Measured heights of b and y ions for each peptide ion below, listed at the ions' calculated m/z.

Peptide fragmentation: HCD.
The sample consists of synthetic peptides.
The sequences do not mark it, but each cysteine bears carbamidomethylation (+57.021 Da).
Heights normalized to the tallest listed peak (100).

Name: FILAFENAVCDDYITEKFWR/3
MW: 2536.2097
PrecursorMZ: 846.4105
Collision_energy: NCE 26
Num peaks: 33
175.119 5 y1+
261.160 88 b2+
361.198 5 y2+
374.244 43 b3+
433.730 2 y6++
445.281 21 b4+
490.272 2 y7++
508.267 13 y3+
571.803 3 y8++
592.349 6 b5+
636.362 8 y4+
686.830 4 y10++
721.392 3 b6+
765.404 4 y5+
766.846 30 y11++
816.380 33 y12++
835.435 2 b7+
851.898 23 y13++
866.452 15 y6+
906.472 4 b8+
908.920 44 y14++
973.441 59 y15++
979.536 5 y7+
1046.975 96 y16++
1082.494 88 y17++
1139.036 100 y18++
1142.599 11 y8+
1195.578 2 y19++
1257.626 8 y9+
1372.653 6 y10+
1532.684 20 y11+
1631.752 5 y12+
1702.789 2 y13+

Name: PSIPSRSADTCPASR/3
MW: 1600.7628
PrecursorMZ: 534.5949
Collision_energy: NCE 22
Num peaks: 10
185.092 11 b2+
298.176 10 b3+
430.241 5 y4+
456.233 3 b9++
586.772 3 b11++
604.278 2 y11++
652.804 100 y12++
691.319 2 y6+
709.346 19 y13++
752.862 23 y14++

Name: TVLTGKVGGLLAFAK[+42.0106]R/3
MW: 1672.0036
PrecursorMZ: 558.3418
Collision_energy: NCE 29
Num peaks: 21
175.119 4 y1+
201.123 29 b2+
282.169 4 y4++
314.207 3 b3+
317.687 2 y5++
345.224 2 y2+
416.262 11 y3+
563.330 22 y4+
601.374 4 y11++
629.885 14 y12++
634.367 26 y5+
680.409 25 y13++
736.951 100 y14++
747.451 9 y6+
813.483 2 b9+
860.535 1 y7+
917.557 4 y8+
926.567 7 b10+
974.578 20 y9+
1039.651 1 b11+
1073.647 12 y10+

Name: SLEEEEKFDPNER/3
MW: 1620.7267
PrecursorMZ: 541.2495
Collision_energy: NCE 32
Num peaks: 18
175.119 10 y1+
201.123 31 b2+
258.132 6 y4++
304.162 3 y2+
330.166 2 b3+
418.204 4 y3+
453.227 8 y7++
515.257 100 y4+
517.749 6 y8++
582.270 8 y9++
630.284 20 y5+
646.791 17 y10++
711.313 49 y11++
767.855 3 y12++
777.353 28 y6+
905.448 10 y7+
1034.490 5 y8+
1163.533 2 y9+